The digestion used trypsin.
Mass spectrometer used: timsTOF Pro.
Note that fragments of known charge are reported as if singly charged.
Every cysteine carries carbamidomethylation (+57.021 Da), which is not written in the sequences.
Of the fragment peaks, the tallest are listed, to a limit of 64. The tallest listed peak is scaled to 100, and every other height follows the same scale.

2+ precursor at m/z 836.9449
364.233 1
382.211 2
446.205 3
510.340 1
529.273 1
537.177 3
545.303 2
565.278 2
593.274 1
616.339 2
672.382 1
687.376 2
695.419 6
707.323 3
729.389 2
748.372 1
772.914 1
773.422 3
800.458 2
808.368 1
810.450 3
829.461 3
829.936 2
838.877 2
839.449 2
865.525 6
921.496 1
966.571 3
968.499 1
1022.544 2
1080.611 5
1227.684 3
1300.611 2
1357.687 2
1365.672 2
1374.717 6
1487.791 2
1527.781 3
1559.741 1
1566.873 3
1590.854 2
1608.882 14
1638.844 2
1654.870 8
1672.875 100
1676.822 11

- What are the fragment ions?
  {"510.340": "y4", "695.419": "y6", "865.525": "y8", "966.571": "y9", "1080.611": "y10", "1227.684": "y11", "1374.717": "y12", "1487.791": "y13", "772.914": "y14++", "446.205": "b5", "593.274": "b6", "707.323": "b7", "808.368": "b8", "1300.611": "b13", "1357.687": "y12-NH3", "382.211": "b5-CH4SO", "529.273": "b6-CH4SO", "565.278": "a6", "1672.875": "p", "364.233": "internal HIL"}

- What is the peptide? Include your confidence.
  AGGLM[+15.9949]FNTGIGQHILK, 99%

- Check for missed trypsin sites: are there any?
  No, none.

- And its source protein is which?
  Dimethyladenosine transferase (Dimt1, Q9D0D4), residues 25 to 40.

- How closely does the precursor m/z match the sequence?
  Taking 836.9456 as the calculated m/z, the error equals -0.8 ppm.

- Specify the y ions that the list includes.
  y4, y6, y8, y9, y10, y11, y12, y13 and y14.